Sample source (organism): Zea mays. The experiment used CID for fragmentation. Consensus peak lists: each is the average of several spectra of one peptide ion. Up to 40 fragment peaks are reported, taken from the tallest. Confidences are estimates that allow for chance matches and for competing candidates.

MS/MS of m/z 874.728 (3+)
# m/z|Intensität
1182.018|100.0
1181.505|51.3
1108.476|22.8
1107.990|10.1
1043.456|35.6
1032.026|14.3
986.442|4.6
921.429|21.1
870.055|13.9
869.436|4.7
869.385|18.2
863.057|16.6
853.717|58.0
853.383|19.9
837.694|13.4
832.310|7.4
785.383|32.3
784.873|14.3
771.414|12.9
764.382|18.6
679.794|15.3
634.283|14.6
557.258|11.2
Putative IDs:
1. LM(ox)FEDEC(cam)ILVDEQDNVVGHESK (confidence 90%)
Modifications: oxidation on M2 and carbamidomethylation on C7 | Intensity explained: 66% | Backbone bonds with an ion: 7 of 21
Peak labels:
557.26  y5
869.44  y8
784.87  y14++
921.43  y16++
1043.46  y18++
1107.99  y19++
1181.51  y20++
853.38  parent-CH4SO+++
853.72  parent-CH4SO+++ M+1
1108.48  y19++ M+1
1182.02  y20++ M+1